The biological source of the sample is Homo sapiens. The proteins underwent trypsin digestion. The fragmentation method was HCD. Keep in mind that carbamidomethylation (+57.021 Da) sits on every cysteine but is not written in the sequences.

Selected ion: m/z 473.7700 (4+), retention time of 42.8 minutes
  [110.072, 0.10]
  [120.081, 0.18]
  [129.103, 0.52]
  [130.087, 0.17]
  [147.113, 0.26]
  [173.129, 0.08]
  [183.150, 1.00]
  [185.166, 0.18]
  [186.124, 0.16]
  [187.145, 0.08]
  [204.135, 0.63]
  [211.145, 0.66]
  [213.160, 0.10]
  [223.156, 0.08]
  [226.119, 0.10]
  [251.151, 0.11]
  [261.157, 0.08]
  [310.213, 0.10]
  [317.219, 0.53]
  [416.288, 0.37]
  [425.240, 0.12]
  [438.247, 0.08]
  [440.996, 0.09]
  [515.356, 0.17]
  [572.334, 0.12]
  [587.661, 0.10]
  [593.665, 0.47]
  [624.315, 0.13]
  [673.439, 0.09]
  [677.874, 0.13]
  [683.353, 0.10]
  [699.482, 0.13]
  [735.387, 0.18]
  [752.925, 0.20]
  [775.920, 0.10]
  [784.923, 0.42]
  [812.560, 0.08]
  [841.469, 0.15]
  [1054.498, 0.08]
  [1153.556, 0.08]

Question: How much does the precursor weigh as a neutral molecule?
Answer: Result 1891.051 Da; calc: (m/z − 1.00728) × 4.

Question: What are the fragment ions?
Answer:
129.103,y1-H2O
130.087,y1-NH3
147.113,y1
183.150,a2
185.166,internal IV-CO
186.124,y2-H2O
204.135,y2
211.145,b2
213.160,internal IV
310.213,internal PIV
317.219,y3
416.288,y4
425.240,internal PIVD
515.356,y5
593.665,y16^3
677.874,y12^2
735.387,y13^2
752.925,y14-CH4SO^2
775.920,y14-H2O^2
784.923,y14^2
841.469,y15^2

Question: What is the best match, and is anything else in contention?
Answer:
#1 LPIVDKYKDM(ox)GTVVLGK 0.99

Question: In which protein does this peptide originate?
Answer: Eukaryotic peptide chain release factor GTP-binding subunit ERF3B (GSPT2, Q8IYD1), residues 433 to 449; the same sequence is also encoded elsewhere (other genes: 1).

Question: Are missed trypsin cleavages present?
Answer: Yes: after K6 and K8 (2 in all).

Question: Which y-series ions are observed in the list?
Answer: y1, y2, y3, y4, y5, y12, y13, y14, y15 and y16.

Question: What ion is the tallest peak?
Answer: The peak at m/z 183.150 comes from a2, that is, the first 2 residues (LP), charge 1+, minus CO.